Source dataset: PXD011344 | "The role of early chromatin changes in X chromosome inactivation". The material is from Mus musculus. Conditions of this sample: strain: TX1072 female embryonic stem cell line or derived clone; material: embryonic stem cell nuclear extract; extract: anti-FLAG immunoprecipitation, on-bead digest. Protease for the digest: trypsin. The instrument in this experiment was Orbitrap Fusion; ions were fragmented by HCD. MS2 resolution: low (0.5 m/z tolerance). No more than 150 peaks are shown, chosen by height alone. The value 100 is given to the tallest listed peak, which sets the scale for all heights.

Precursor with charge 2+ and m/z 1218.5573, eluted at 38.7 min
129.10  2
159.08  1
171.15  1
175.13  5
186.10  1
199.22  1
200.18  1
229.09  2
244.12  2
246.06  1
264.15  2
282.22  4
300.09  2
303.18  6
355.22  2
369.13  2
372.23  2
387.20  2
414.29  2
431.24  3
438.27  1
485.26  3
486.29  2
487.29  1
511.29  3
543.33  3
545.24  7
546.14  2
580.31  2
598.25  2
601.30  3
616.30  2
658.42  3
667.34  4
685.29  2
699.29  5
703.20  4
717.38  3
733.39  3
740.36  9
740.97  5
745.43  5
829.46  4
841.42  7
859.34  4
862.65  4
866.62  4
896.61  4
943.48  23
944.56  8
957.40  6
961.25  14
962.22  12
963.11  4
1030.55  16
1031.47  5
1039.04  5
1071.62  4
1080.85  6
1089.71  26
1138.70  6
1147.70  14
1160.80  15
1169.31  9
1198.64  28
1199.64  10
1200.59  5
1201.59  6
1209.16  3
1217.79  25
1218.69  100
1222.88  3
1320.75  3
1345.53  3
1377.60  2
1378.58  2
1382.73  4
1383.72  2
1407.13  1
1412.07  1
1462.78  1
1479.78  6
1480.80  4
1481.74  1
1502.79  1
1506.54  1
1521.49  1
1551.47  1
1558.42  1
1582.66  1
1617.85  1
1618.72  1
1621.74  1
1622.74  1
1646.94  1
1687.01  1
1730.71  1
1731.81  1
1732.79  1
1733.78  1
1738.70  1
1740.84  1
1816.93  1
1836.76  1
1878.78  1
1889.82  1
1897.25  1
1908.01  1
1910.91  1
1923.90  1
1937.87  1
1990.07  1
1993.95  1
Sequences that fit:
#1 AAPTTSSSSS(ph)PPSPASPTSLNQGAR [0.75]
#2 AAPTTSSSS(ph)SPPSPASPTSLNQGAR [0.15]
The fragments leave the site open.
Neutral mass: 2435.100 Da
Ions assigned (top candidate): y1 (175.13); y2 (246.06); y3 (303.18); y4 (431.24); y5 (545.24); y6 (658.42); y7 (745.43); y9 (943.48); y10 (1030.55); y12 (1198.64); y14 (1382.73); y15 (1479.78); y15(2+) (740.36); y23(2+) (1147.70); b7 (616.30); b8 (703.20); b10 (957.40); y2-NH3 (229.09); y8-NH3 (829.46); y15-NH3 (1462.78); y19-H2O (1889.82); y23-H2O(2+) (1138.70); b6-H2O (511.29); b7-H2O (598.25); b8-H2O (685.29); b10-H3PO4 (859.34); b21-H3PO4 (1908.01); a5 (414.29); a15 (1378.58); p-H3PO4(2+) (1169.31); y5 iso1 (546.14); y9 iso1 (944.56); y10 iso1 (1031.47); y12 iso1 (1199.64); y14 iso1 (1383.72); y15 iso1 (1480.80)